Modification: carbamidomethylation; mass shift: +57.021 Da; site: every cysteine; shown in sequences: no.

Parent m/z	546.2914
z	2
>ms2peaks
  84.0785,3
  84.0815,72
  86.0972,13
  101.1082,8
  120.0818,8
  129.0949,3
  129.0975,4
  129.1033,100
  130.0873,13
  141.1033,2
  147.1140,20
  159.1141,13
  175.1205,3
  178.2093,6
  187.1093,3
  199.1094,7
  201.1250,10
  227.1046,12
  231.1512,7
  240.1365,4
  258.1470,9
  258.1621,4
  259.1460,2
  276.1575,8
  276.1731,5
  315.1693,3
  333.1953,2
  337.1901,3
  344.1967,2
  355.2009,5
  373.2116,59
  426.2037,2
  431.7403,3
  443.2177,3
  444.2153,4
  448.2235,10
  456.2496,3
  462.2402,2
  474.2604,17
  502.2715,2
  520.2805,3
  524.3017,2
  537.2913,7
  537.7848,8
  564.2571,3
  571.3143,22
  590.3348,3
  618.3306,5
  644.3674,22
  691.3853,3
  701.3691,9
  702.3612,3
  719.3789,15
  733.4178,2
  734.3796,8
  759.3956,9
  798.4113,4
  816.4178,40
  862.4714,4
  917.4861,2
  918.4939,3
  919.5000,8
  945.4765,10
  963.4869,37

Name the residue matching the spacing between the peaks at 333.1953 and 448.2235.
Subtraction gives 115.0282, which matches the residue mass of asparagine (N) with deamidation (115.0269).

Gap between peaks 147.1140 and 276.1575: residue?
It works out to 129.0435, which fits glutamate (E) (residue mass 129.0426).

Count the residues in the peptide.
10 amino acid residues.

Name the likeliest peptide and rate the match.
KFGN(+0.98)GITPEK
Confidence: 0.99
Lower-ranked matches: none found

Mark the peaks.
84.0815 imm K-NH3 | 86.0972 imm L/I | 101.1082 a_1 | 120.0818 imm F | 129.1033 y_1-H2O | 130.0873 y_1-NH3 | 147.1140 y_1 | 199.1094 internal TP | 227.1046 internal PE | 258.1470 y_2-H2O | 258.1621 b_2-H2O | 259.1460 b_2-NH3 | 276.1575 y_2 | 276.1731 b_2 | 333.1953 b_3 | 355.2009 y_3-H2O | 373.2116 y_3 | 448.2235 b_4 | 456.2496 y_4-H2O | 474.2604 y_4 | 537.2913 prec-H2O++ | 537.7848 prec-NH3++ | 590.3348 a_6 | 618.3306 b_6 | 644.3674 y_6 | 691.3853 a_7 | 701.3691 b_7-H2O | 702.3612 b_7-H2O isotope | 719.3789 b_7 | 759.3956 y_7 | 917.4861 a_9 | 945.4765 b_9 | 963.4869 y_9

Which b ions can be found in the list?
b2, b3, b4, b6, b7 and b9.